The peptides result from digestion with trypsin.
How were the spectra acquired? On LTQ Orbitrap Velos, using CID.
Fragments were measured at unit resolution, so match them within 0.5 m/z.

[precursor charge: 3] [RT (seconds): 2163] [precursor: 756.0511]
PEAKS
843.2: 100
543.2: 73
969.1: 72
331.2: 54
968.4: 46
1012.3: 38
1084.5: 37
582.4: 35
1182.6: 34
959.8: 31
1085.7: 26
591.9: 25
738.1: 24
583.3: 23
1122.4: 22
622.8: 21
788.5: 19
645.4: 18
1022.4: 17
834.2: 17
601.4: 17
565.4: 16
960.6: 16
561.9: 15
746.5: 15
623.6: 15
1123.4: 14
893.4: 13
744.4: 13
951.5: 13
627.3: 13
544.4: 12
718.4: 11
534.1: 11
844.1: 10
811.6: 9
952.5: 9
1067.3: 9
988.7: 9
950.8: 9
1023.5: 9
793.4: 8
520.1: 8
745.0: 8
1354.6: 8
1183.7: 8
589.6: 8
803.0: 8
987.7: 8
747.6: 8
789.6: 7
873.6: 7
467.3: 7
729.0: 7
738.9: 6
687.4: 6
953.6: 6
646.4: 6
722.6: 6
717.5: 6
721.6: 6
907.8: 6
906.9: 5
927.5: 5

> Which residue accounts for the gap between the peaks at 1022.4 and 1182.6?
A gap of 160.2 fits cysteine (C) with carbamidomethylation, residue mass 160.0.

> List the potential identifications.
  DKPLQPTIEC(+57.02)PNDLTNVPSK (secure)

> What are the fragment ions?
* 843.2 = y15(2+)
* 543.2 = y10(2+)
* 331.2 = y3
* 968.4 = b17(2+)
* 1012.3 = y18(2+)
* 1084.5 = y10
* 582.4 = b5
* 1182.6 = b10
* 1085.7 = y10 isotope
* 591.9 = b10(2+)
* 622.8 = y11(2+)
* 645.4 = y6
* 1022.4 = b9
* 565.4 = b5-NH3
* 893.4 = b8
* 744.4 = y13(2+)
* 627.3 = y6-H2O
* 811.6 = b14(2+)
* 1023.5 = b9 isotope
* 1183.7 = b10 isotope
* 987.7 = y9
* 873.6 = y8
* 687.4 = y12(2+)
* 646.4 = y6 isotope
* 906.9 = y16(2+)

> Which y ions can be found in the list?
y3, y6, y8, y9, y10, y11, y12, y13, y15, y16 and y18.

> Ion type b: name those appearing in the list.
b5, b8, b9, b10, b14 and b17.

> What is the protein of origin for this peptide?
Uncharacterized protein (BN1708_006457, A0A0G4LF08), residues 414 to 433 (other genes whose proteins hold it: 3).

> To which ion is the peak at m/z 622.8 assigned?
m/z 622.8 is due to y11(2+), that is, the last 11 residues (CPNDLTNVPSK), charge 2+.